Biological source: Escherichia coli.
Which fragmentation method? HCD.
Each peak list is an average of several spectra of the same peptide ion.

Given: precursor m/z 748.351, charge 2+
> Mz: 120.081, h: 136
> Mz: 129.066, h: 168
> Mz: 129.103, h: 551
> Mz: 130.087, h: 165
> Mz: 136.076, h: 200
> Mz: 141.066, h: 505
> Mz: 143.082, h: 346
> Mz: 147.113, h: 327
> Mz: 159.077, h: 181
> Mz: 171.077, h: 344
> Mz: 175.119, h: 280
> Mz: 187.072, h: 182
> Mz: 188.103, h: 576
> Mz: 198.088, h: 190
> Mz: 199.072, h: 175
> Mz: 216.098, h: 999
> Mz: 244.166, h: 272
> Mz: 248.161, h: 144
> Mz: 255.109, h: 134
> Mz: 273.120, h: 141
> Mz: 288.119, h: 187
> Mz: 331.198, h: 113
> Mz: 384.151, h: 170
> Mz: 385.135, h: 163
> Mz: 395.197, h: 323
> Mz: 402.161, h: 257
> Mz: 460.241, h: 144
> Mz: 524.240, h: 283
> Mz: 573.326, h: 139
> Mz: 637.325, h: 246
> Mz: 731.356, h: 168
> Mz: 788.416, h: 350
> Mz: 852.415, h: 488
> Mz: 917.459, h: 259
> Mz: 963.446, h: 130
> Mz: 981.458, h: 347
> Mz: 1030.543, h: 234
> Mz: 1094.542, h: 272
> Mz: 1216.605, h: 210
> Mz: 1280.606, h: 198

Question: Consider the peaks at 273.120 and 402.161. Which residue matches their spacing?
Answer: The gap amounts to 129.041; the matching residue is glutamate (E) at residue mass 129.043.

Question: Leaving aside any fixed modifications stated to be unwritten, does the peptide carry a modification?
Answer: Yes, namely oxidation on M11.

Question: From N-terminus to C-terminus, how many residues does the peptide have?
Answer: 13 amino acid residues.

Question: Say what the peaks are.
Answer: 216.098 b2; 188.103 a2; 129.103 y1-H2O; 141.066 internal-TG-H2O; 852.415 y7; 788.416 y7-CH4SO; 981.458 y8; 147.113 y1; 395.197 y3; 524.240 y4; 1094.542 y9; 917.459 y8-CH4SO; 402.161 b4; 637.325 y5; 1030.543 y9-CH4SO; 1216.605 y11-CH4SO; 1280.606 y11; 198.088 b2-H2O; 288.119 internal-TGE; 187.072 internal-GE; 159.077 internal-TG; 199.072 b2-NH3; 384.151 b4-H2O; 130.087 y1-NH3; 385.135 b4-NH3; 248.161 y2; 460.241 y4-CH4SO; 273.120 b3; 573.326 y5-CH4SO; 255.109 b3-H2O; 963.446 y8-H2O; 331.198 y3-CH4SO

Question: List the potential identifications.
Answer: NTGELESQLEM[Oxidation]TK (prob. 99%)

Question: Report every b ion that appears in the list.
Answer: b2, b3 and b4.

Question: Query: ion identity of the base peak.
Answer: Ion: b2. m/z: 216.098. Corresponds to the first 2 residues (NT), charge 1+.

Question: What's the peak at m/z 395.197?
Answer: m/z 395.197 is due to y3, that is, the last 3 residues (MTK), charge 1+.

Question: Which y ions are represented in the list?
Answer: y1, y2, y3, y4, y5, y7, y8, y9 and y11.